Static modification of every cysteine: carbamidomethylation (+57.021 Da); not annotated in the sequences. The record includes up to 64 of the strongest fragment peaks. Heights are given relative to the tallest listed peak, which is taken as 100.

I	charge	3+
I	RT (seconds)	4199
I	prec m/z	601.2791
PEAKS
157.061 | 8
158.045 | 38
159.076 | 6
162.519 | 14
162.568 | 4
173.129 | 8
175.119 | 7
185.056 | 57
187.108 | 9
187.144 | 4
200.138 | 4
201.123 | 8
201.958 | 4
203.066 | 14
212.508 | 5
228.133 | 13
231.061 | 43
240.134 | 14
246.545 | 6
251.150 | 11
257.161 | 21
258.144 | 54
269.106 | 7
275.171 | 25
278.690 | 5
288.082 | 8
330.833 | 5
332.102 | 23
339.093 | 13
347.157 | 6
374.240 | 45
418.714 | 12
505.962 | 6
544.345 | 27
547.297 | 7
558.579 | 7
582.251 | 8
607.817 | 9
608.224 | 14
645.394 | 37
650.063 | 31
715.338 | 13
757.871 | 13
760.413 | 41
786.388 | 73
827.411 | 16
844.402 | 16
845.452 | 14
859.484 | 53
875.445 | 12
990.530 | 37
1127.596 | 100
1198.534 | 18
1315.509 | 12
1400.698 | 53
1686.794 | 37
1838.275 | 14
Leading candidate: N[Deamidated]DGNCIHMVDTGIVQK
Estimated probability: 85%
PTMs: deamidation on N1
Formula: C73H120N22O27S2
Calculated mass: 1800.8135 Da
Matched intensity: 65%
Bonds covered: 13 of 15
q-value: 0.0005
What each peak is: 1127.596 y10, 786.388 y14 2+, 258.144 y2-NH3, 859.484 y8, 1400.698 y12, 374.240 y3, 231.061 b2, 760.413 y7, 645.394 y6, 1686.794 y15, 990.530 y9, 544.345 y5, 275.171 y2, 332.102 int. GNC, 257.161 y2-H2O, 203.066 a2, 228.133 int. VQ, 757.871 y13 2+, 1315.509 b12, 251.150 int. IH, 288.082 b3, 269.106 int. HM, 159.076 int. TG, 200.138 int. VQ-CO

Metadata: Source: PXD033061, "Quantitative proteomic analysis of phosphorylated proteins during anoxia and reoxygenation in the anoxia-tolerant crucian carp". The biological source of the sample is Carassius carassius. Protein digestion was performed with trypsin. Analysis was carried out on Q Exactive.